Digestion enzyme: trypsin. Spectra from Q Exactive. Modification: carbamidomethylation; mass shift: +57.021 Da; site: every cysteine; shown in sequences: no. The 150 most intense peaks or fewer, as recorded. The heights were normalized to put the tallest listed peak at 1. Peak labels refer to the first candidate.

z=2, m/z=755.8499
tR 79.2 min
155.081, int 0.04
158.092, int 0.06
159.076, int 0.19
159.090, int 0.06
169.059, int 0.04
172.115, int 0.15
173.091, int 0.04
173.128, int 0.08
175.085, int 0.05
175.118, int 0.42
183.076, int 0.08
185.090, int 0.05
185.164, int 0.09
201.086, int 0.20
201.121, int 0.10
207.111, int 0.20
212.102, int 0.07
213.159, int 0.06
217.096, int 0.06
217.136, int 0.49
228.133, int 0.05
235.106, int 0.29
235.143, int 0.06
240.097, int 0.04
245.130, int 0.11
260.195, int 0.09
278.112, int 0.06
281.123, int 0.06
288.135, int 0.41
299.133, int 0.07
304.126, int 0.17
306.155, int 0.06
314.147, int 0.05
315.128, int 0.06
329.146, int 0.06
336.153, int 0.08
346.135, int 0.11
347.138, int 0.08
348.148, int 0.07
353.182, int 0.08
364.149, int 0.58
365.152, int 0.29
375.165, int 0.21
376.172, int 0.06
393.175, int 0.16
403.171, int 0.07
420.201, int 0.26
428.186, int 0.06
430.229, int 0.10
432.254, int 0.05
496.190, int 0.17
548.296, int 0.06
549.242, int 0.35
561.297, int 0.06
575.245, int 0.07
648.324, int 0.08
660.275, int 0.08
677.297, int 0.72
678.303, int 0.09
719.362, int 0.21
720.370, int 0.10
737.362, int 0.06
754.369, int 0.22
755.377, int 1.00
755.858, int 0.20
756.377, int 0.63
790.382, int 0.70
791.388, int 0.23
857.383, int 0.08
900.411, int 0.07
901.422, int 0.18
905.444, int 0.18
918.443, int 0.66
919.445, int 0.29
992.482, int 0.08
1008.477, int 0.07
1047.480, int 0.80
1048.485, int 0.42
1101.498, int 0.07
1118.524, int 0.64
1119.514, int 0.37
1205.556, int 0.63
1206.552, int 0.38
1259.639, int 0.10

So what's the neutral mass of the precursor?
First m/z − 1.00728, then × 2: 1509.685 Da.

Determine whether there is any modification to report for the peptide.
The answer is no.

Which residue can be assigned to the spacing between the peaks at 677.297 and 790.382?
Measured gap 113.085 versus residue mass 113.084: a match to leucine or isoleucine (L/I).

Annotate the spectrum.
| m/z | ion |
|---|---|
| 1047.480 | y8 |
| 677.297 | y5 |
| 790.382 | y6 |
| 918.443 | y7 |
| 1118.524 | y9 |
| 1205.556 | b11 |
| 1048.485 | y8 13C |
| 175.118 | y1 |
| 288.135 | b3-H2O |
| 1206.552 | b11 13C |
| 549.242 | y4 |
| 235.106 | internal SF |
| 919.445 | y7 13C |
| 420.201 | y3 |
| 791.388 | y6 13C |
| 375.165 | b4-H2O |
| 201.086 | internal AE |
| 207.111 | internal SF-CO |
| 159.076 | b2 |
| 901.422 | y7-NH3 |
| 393.175 | b4 |
| 678.303 | y5 13C |
| 660.275 | y5-NH3 |
| 183.076 | internal AE-H2O |
| 575.245 | b6-H2O |
| 1101.498 | y9-NH3 |
| 403.171 | y3-NH3 |
| 306.155 | y2 |
| 217.096 | internal SF-H2O |
| 329.146 | internal AEQ |
| 376.172 | b4-H2O 13C |
| 158.092 | y1-NH3 |
| 173.091 | internal AE-CO |

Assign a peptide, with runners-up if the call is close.
ASFSAEQLQENMR
Estimated confidence: 99%